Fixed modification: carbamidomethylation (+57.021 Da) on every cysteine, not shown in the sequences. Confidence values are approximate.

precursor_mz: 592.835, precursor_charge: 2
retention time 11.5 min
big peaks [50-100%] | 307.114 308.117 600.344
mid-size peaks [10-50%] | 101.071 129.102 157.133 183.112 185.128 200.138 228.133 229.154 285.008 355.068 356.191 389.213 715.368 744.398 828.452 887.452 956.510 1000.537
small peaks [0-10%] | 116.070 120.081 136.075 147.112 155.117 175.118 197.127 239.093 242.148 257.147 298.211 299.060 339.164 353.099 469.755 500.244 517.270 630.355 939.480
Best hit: LALE[Methyl]NLQNQK (prob. 90%)
Modifications: methylation on E4; Elemental formula: C51H89N15O17; Bond coverage: 7 of 9; Protein match: Myosin-2 heavy chain (mhcA, P08799); Measured neutral mass: 1183.655 Da
Peak labels: {"185.128": "b2", "744.398": "y6", "157.133": "a2", "887.452": "y7", "356.191": "int NLQ", "101.071": "Imm-Q", "389.213": "y3", "129.102": "y1-H2O", "1000.537": "y8", "630.355": "y5", "500.244": "y4-NH3", "298.211": "b3", "517.270": "y4", "147.112": "y1"}

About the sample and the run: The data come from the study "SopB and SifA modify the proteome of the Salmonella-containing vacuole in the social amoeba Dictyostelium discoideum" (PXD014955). The study covers Dictyostelium discoideum and Salmonella enterica subsp. enterica serovar Typhimurium str. 14028S. Experimental condition: fraction: gel slice 2. Protease: trypsin. Instrument: Q Exactive, HCD.